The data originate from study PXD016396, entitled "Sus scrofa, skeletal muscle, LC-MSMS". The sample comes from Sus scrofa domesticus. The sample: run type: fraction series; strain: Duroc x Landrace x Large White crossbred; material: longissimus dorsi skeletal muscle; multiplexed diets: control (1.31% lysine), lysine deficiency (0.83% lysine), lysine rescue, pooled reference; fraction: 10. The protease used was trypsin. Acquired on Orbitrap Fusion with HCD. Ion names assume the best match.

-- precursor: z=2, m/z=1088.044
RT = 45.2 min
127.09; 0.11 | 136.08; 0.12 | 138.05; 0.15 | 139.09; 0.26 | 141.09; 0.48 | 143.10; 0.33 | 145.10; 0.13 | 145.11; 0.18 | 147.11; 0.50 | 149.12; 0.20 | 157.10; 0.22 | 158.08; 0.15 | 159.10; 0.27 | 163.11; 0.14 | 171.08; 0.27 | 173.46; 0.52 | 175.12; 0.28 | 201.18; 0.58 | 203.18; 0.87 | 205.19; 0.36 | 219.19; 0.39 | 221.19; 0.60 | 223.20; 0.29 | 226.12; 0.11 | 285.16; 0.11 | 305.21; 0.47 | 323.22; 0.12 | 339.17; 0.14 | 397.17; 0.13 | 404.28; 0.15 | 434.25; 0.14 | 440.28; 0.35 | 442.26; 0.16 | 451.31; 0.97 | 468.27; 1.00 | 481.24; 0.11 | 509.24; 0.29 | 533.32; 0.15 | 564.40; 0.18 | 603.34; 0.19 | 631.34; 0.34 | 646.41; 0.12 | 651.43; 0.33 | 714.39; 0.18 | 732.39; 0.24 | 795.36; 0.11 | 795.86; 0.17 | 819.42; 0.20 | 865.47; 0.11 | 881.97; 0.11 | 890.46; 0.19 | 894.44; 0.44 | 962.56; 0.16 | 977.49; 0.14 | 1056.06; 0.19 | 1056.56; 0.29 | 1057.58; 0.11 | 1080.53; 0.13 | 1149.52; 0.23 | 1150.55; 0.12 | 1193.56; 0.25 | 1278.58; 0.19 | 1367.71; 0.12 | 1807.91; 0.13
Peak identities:
* 451.31 = y_1 +K[+304.2054]
* 564.40 = y_2 +L
* 651.43 = y_3 +S
* 468.27 = b_1 +[+304.2054]-Y
* 631.34 = b_2 +Y
* 732.39 = b_3 +T
* 819.42 = b_4 +S
* 890.46 = b_5 +A
* 977.49 = b_6 +S
* 1149.52 = b_8 +GD
* 1278.58 = b_9 +E
* 714.39 = b_3-H2O
* 440.28 = a_1
* 603.34 = a_2
* 1056.06 = precursor-CH4SO²⁺
* 136.08 = imm(Y)
* 1056.56 = precursor-CH4SO²⁺ M+1
Sequence: [+304.2054]-YYTSASGDEM[+15.9949]VSLK[+304.2054] (99%)
Modified residues: an iTRAQ 8-plex tag on the N-terminus, oxidation on M10 and an iTRAQ 8-plex tag on K14; Molecular formula: C81[13C]14H151N21[15N]2O32S; Theoretical neutral mass: 2174.1027 Da; Share of listed intensity explained: 32%; Bond coverage: 11 of 13; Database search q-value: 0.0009; Measured neutral mass: 2174.073 Da; Residues the ladder does not order: G7-D8, M10-V11